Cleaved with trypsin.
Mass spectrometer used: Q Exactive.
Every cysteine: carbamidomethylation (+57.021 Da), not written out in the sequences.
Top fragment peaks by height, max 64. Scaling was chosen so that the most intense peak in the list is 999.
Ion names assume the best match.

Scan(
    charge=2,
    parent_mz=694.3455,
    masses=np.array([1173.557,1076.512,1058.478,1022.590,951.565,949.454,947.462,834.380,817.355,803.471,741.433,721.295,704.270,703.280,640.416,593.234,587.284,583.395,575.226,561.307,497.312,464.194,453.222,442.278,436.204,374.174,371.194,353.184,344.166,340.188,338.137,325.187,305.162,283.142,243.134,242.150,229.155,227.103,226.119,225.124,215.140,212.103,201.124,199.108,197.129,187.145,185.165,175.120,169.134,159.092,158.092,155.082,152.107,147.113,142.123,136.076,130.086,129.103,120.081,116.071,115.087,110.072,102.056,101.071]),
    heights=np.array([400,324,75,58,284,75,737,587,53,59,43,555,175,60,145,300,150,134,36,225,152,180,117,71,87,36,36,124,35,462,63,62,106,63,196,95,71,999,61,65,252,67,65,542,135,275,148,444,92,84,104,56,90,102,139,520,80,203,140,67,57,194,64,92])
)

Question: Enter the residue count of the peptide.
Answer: 11 residues long.

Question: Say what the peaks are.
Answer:
y(1)	175.120
y(3)	464.194
y(4)	593.234
y(5)	721.295
y(6)	834.380
y(7)	947.462
y(8)	1076.512
y(9)	1173.557
y(9)(2+)	587.284
b(2)	215.140
y(1)-17	158.092
y(4)-18	575.226
y(5)-18	703.280
y(5)-17	704.270
y(6)-17	817.355
b(2)-18	197.129
a(2)	187.145
TP internal	199.108
EL-18 internal	225.124
PE internal	227.103
LQ internal	242.150
EL internal	243.134
PEL internal	340.188
LQE-18 internal	353.184
LQE internal	371.194
Q immonium	101.071
E immonium	102.056

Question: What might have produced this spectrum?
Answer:
1. LTPELLQECER (99%)

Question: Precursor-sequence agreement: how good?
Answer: Compared with the calculated m/z (694.3479), the error amounts to -3.5 ppm.

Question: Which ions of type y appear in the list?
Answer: y1, y3, y4, y5, y6, y7, y8 and y9.

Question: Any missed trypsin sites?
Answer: Zero missed sites.